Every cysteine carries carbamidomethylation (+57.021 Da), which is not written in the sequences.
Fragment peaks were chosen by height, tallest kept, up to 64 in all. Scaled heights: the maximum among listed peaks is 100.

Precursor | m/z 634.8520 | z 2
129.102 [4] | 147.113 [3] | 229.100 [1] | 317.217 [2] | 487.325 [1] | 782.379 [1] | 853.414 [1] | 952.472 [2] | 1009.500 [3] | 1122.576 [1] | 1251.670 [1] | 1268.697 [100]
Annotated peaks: 147.113 (y1), 317.217 (y3), 487.325 (y5), 782.379 (b7), 853.414 (b8), 952.472 (b9), 1009.500 (b10), 1122.576 (b11), 129.102 (y1-H2O), 1268.697 (precursor)
Proposed sequence: REPVGQDAVGLK (90%)
Formula: C54H93N17O18
Intensity explained: 98%
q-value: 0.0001
Organism: Homo sapiens
Neutral mass: 1267.689 Da
Order not fixed by the main ion series: R1-D7

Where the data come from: The analysed material came from Homo sapiens. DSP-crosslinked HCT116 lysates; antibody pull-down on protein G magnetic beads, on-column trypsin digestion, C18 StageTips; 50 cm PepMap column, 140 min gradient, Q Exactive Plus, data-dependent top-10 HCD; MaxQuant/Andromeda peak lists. Experimental condition: strain: HCT116; material: cells; treatment: DSP crosslinking; extract: immunoprecipitation, on-bead tryptic digest. The proteins had been digested by trypsin. Spectra from Q Exactive Plus. The software merged each recognised isotope cluster into one peak at charge 1.